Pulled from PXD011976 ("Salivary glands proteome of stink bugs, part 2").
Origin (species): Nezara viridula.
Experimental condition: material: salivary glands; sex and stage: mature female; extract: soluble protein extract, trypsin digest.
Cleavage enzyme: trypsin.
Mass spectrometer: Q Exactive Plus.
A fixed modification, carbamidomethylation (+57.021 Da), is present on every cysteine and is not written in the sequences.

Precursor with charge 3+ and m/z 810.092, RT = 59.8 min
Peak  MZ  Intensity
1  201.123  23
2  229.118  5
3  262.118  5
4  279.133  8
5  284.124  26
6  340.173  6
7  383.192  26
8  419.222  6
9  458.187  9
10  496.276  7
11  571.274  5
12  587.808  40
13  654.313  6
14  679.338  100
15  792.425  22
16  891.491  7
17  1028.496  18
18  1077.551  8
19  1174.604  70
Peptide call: DINDLASEIGLLPGEVIPYGNTK (strong)
Molecular formula: C108H174N26O37 | Calculated monoisotopic mass: 2427.2533 Da | Matched intensity: 95% | Organism: Nezara viridula | Observed mass: 2427.254 Da
What each peak is:
mz,ion
201.123,a2
229.118,b2
284.124,int. PGE
340.173,y6(2+)
383.192,int. PGEV
419.222,y4
458.187,b4
496.276,int. PGEVI
571.274,b5
587.808,y11(2+)
679.338,y6
792.425,y7
891.491,y8
1028.496,b10
1077.551,y10
1174.604,y11